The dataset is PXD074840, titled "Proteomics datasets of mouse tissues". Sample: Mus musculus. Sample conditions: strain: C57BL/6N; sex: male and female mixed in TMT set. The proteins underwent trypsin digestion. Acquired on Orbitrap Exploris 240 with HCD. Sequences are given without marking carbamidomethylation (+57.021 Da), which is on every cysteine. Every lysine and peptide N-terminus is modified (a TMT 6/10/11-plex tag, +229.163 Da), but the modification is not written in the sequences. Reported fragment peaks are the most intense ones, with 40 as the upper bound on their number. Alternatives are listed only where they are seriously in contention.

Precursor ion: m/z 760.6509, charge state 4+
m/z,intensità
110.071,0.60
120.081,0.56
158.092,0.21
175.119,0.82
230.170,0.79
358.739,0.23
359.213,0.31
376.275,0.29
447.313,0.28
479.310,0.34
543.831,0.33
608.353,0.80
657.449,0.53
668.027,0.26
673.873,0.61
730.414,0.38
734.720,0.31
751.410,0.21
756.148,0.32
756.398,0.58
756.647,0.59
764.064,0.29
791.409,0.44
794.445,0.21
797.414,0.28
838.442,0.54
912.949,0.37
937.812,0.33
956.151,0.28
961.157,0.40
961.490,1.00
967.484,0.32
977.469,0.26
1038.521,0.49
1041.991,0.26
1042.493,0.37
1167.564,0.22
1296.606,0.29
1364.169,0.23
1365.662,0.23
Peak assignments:
* 120.081 = immonium F
* 158.092 = y1-NH3
* 175.119 = y1
* 230.170 = tag ion
* 358.739 = b2++
* 359.213 = b1
* 479.310 = b4++
* 543.831 = b5++
* 608.353 = b6++
* 668.027 = b12+++
* 673.873 = b7++
* 730.414 = b8++
* 734.720 = b14+++
* 751.410 = y6
* 756.148 = precursor-H2O++++
* 756.398 = precursor-NH3++++
* 756.647 = precursor-NH3++++ M+1
* 794.445 = b9++
* 797.414 = b16+++
* 838.442 = y7
* 912.949 = y15++
* 967.484 = y8
* 977.469 = y16++
* 1038.521 = y9
* 1041.991 = y17++
* 1042.493 = y17++ M+1
* 1167.564 = y10
* 1296.606 = y11
Best candidate: EKLQEEMLQREEAESTLQSFR
Confidence in the match: 0.99
Runners-up: -
Formula: C124[13C]8H217N33[15N]2O44S
Cleavages seen: 16 of 20
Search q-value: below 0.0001
Source protein: Vimentin (Vim, P20152)
Position in protein: 187-207
Protein's organism: Mus musculus
Observed mass: 3038.574 Da